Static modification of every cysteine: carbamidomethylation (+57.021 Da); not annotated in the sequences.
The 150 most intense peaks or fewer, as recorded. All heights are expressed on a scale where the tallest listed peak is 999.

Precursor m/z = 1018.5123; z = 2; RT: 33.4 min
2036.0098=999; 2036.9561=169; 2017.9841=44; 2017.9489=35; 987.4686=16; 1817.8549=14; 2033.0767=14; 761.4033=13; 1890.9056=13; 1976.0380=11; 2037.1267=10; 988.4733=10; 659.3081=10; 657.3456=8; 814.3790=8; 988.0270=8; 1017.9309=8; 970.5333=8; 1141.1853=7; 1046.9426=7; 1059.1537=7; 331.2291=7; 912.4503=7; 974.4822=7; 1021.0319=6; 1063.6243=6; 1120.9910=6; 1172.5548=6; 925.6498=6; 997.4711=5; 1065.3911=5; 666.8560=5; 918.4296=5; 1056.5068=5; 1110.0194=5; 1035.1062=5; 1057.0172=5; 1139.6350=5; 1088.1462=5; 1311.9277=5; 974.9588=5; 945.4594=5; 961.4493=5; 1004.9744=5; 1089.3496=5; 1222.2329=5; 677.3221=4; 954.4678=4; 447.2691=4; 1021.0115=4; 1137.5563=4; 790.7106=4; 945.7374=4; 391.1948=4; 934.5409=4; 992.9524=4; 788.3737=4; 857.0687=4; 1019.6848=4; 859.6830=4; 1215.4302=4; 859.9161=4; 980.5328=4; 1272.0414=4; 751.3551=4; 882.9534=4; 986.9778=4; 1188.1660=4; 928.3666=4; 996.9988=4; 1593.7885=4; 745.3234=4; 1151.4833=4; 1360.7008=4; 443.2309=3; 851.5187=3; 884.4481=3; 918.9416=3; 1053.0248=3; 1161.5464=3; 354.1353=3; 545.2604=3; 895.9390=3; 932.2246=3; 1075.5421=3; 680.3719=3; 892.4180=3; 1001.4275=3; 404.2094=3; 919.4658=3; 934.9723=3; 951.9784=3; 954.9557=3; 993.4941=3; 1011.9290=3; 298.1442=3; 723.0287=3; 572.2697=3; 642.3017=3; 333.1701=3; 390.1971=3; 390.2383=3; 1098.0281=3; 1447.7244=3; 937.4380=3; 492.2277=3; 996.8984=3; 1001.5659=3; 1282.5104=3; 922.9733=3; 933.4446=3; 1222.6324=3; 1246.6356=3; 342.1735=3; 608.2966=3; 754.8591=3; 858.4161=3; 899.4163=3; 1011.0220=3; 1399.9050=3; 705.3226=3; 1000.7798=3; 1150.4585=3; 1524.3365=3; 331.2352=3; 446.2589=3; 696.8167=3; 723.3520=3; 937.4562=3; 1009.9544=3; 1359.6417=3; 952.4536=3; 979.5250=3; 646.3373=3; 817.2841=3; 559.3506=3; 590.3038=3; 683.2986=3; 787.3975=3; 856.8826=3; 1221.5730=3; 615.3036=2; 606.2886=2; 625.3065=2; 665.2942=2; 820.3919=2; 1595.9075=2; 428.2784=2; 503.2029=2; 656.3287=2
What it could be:
#1 VNQTFSHFGKEDSIDLAK (low)
Neutral mass: 2035.010 Da
Matched peaks: 331.24: y3 +LAK | 446.26: y4 +D | 559.35: y5 +I | 761.40: y7 +DS | 1075.54: y10 +GKE | 1222.63: y11 +F | 1593.79: y14 +FSH | 342.17: b3 +VNQ | 443.23: b4 +T | 590.30: b5 +F | 677.32: b6 +S | 814.38: b7 +H | 961.45: b8 +F | 945.46: b17++ | 659.31: b6-H2O | 2036.01: precursor

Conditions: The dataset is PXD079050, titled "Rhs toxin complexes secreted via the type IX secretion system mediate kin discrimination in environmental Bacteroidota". Organism(s): Chryseobacterium nematophagum. Peptides were generated by digestion with trypsin. Instrument of acquisition: timsTOF HT.